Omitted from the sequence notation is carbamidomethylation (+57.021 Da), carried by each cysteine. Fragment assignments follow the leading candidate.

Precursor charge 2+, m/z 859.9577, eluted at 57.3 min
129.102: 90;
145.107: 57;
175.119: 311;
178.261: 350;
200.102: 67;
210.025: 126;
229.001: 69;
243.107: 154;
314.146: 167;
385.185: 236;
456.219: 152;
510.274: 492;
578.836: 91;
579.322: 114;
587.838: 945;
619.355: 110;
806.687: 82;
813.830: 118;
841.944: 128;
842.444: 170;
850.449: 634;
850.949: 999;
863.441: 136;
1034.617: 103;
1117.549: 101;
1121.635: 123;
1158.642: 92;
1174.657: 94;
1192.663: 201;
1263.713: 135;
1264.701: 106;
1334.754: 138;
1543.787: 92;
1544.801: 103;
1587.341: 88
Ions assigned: 175.119 = y1+, 619.355 = y5+, 1034.617 = y9+, 1121.635 = y10+, 1192.663 = y11+, 1263.713 = y12+, 1334.754 = y13+, 243.107 = b2+, 314.146 = b3+, 385.185 = b4+, 456.219 = b5+, 1544.801 = b16+, 1174.657 = y11-H2O+, 587.838 = y11-H2O++, 850.949 = precursor-H2O++
Assignment: [Carbamyl]-QAAAAAASTSVKPIFSR [strong]
Modified residues: carbamylation on the N-terminus; Elemental formula: C74H123N23O24; Precursor error: -6.0 ppm; Intensity explained: 55%; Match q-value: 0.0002; From protein: NADH dehydrogenase [ubiquinone] 1 alpha subcomplex subunit 6 (Ndufa6, Q9CQZ5); Protein's organism: Mus musculus; Stretches of unproven order: Q1-A2, T9-K12, P13-S16

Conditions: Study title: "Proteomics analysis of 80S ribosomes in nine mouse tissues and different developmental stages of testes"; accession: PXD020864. The sample was taken from Mus musculus. Conditions of this sample: material: brain; time: adult; extract: 80S ribosome (monosome) proteins. The digesting enzyme was trypsin. Which instrument and fragmentation? Orbitrap Fusion Lumos and HCD.